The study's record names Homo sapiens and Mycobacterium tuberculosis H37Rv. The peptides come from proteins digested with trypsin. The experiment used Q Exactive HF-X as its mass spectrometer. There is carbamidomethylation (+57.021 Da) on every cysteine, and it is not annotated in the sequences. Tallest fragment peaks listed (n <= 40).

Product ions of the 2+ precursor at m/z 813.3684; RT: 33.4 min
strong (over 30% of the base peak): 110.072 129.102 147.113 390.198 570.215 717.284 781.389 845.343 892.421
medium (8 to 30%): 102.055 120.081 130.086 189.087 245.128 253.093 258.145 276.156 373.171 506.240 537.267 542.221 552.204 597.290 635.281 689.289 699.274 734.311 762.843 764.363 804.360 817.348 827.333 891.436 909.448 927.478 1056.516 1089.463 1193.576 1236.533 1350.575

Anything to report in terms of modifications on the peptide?
Negative.

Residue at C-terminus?
Lysine [K].

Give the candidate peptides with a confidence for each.
- TSEDHFQPFFNEK (99%)

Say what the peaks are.
- imm E, 102.06
- imm H, 110.07
- imm F, 120.08
- y1-H2O, 129.10
- y1-NH3, 130.09
- y1, 147.11
- b2, 189.09
- PF internal, 245.13
- DH internal, 253.09
- y2-H2O, 258.15
- y2, 276.16
- y3-NH3, 373.17
- y3, 390.20
- PFFN internal, 506.24
- y4, 537.27
- a5, 542.22
- b5-H2O, 552.20
- b5, 570.22
- y9 2+, 597.29
- PFFNE internal, 635.28
- a6, 689.29
- b6-H2O, 699.27
- b6, 717.28
- y12 2+, 762.84
- y6-NH3, 764.36
- y6, 781.39
- precursor-H2O 2+, 804.36
- a7, 817.35
- b7-H2O, 827.33
- b7, 845.34
- y7-H2O, 891.44
- y7-NH3, 892.42
- y7, 909.45
- y8, 1056.52
- b9, 1089.46
- y9, 1193.58
- b10, 1236.53
- b11, 1350.58

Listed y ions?
y1, y2, y3, y4, y6, y7, y8, y9 and y12.

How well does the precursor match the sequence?
Error in ppm: +4.0 (calculated m/z 813.3652).

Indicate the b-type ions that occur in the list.
b2, b5, b6, b7, b9, b10 and b11.